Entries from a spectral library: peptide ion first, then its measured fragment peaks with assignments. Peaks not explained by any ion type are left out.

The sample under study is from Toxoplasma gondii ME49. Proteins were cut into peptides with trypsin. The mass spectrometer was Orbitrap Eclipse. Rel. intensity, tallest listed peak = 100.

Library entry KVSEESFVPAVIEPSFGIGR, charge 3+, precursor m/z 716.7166
[
120.080: 7 Imm-F
141.102: 3 int. PA-CO
169.096: 11 int. PA
175.119: 3 y1
227.103: 3 int. EP
232.142: 3 y2
243.132: 3 int. IE
268.165: 9 int. VPA
367.203: 10 y7²⁺
402.246: 7 y4
502.263: 9 b9²⁺
510.289: 3 int. PAVIE
537.779: 3 b10²⁺
549.314: 6 y5
621.848: 4 y12²⁺
636.346: 9 y6
660.324: 4 b6
733.399: 100 y7
779.394: 3 a7
807.387: 14 b7
844.432: 4 y8-H2O
862.441: 29 y8
878.463: 4 a8
888.443: 5 b8-H2O
906.457: 46 b8
975.522: 30 y9
1074.554: 37 b10
1145.622: 7 y11
1173.611: 24 b11
1242.681: 8 y12
]
Confidence: 0.99

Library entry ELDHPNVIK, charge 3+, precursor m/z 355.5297
[
84.044: 47 Imm-E-H2O
84.081: 42 Imm-K-NH3
86.096: 100 Imm-L/I
102.055: 8 a1
110.071: 67 Imm-H
129.102: 31 y1-H2O
130.086: 37 y1-NH3
147.113: 37 y1
215.139: 8 a2
225.124: 6 b2-H2O
260.197: 17 y2
285.685: 5 y5²⁺
311.172: 54 int. PNV
359.266: 5 y3
366.178: 6 int. LDH
402.722: 3 y7-H2O²⁺
411.728: 5 y7²⁺
424.257: 8 int. PNVI
464.190: 16 int. DHPN
473.310: 8 y4
477.211: 16 b4-H2O
553.336: 5 y5-NH3
570.362: 42 y5
688.305: 8 b6-H2O
]
Confidence: 0.99